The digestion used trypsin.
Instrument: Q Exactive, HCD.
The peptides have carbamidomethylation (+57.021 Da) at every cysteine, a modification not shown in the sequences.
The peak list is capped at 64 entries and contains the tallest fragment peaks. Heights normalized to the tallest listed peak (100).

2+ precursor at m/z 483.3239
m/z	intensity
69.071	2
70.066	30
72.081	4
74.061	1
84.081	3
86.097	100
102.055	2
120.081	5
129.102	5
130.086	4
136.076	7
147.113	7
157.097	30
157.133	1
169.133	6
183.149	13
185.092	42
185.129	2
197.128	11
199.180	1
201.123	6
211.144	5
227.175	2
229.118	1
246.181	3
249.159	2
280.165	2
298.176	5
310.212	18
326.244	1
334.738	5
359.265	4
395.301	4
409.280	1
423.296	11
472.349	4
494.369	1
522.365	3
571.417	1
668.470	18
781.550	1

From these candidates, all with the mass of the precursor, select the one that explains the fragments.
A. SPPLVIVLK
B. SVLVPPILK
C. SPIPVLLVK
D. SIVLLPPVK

It's C: SPIPVLLVK. Match counts for b and y ions: 6 for A, 1 for B, 10 for C and 3 for D.

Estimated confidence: 0.99
Peak labels: immonium P (70.066), immonium V (72.081), immonium K-NH3 (84.081), immonium L/I (86.097), y1-H2O (129.102), y1-NH3 (130.086), y1 (147.113), a2 (157.097), PV-CO internal (169.133), PI-CO internal (183.149), b2 (185.092), PV internal (197.128), LL-CO internal (199.180), PI internal (211.144), LL internal (227.175), y2 (246.181), b3-H2O (280.165), b3 (298.176), IPV internal (310.212), VLL internal (326.244), y6^2 (334.738), y3 (359.265), IPVL internal (423.296), y4 (472.349), PVLLV internal (522.365), y5 (571.417), y6 (668.470), y7 (781.550)